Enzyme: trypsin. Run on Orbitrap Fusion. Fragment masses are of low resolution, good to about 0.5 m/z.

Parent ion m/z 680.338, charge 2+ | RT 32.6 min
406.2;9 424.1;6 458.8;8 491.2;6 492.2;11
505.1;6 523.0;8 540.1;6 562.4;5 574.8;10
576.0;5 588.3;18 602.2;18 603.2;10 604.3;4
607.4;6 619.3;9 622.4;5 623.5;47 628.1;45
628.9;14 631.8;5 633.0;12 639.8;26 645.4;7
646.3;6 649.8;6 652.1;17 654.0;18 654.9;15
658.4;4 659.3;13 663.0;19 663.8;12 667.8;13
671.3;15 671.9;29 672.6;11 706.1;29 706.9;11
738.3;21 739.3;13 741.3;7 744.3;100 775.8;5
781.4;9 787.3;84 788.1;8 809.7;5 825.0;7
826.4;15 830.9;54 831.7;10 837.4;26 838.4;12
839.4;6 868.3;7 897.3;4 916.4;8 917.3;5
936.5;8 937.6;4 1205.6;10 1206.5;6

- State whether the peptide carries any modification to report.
  No, none to report.

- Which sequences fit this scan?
  GPGPDVVMDTLMK
Probability correct: 99%
Alternatives: -

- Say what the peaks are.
  492.2 -> y4, 607.4 -> y5, 738.3 -> y6, 837.4 -> y7, 936.5 -> y8, 574.8 -> y10++, 1205.6 -> y11, 652.1 -> y12++, 424.1 -> b5, 622.4 -> b7, 868.3 -> b9, 406.2 -> b5-H2O, 505.1 -> b6-H2O, 671.3 -> parent-H2O++, 739.3 -> y6 iso1, 838.4 -> y7 iso1, 937.6 -> y8 iso1, 1206.5 -> y11 iso1

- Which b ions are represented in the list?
  b5, b7 and b9.

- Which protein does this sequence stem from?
  Fructose-1,6-bisphosphatase class 3 (fbp, A0AAC9W1U4), residues 212 to 224.

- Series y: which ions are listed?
  y4, y5, y6, y7, y8, y10, y11 and y12.

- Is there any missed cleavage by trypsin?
  No missed sites.